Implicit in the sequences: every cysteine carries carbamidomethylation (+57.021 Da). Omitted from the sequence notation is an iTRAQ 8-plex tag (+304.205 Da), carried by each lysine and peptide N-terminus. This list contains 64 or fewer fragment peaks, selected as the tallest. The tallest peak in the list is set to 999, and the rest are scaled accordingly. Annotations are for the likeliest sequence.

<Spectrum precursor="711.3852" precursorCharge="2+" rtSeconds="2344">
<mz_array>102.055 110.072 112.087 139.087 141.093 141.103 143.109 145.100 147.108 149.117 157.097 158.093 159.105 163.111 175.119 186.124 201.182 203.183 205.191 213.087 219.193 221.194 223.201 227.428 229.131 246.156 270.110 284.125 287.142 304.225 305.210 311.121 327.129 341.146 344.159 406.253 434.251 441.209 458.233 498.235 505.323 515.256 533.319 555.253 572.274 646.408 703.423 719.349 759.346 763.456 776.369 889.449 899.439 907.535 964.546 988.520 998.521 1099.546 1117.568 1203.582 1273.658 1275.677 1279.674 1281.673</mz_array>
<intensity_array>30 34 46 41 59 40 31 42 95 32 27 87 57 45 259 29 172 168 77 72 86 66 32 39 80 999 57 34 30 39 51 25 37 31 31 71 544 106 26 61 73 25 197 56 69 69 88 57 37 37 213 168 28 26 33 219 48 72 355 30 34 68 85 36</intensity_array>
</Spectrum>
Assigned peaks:
y2 246.156
b1 434.251
y1 175.119
y10 988.520
y8 776.369
b2 533.319
y9 889.449
y4-NH3 441.209
b4 703.423
y1-NH3 158.093
y2-NH3 229.131
a2 505.323
int(PD) 213.087
a1 406.253
b3 646.408
y6 572.274
y5-NH3 498.235
y7 719.349
int(GPD) 270.110
y6-NH3 555.253
whole tag 305.210
imm R-NH3 112.087
int(GGPD) 327.129
y8-NH3 759.346
int(PDA) 284.125
b7 964.546
y3-NH3 344.159
int(GPDA) 341.146
imm E 102.055
b6 907.535
y4 458.233
y5 515.256
Possible peptides:
1. EVLGFGGPDAR, 99%
Formula: C56[13C]7H100N17[15N]O19
Calculated monoisotopic mass: 1420.7617 Da
Precursor error: -4.1 ppm
Share of listed intensity explained: 66%
Bonds covered: 9 of 10
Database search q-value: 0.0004

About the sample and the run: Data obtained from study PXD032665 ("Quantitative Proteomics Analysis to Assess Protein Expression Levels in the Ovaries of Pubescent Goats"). The sample analysed here came from Capra hircus. The sample: strain: Anhui white goat; material: ovary; itraq mix: prepubertal and pubertal ovaries. The digest was prepared with trypsin. The measurements were made on Q Exactive HF.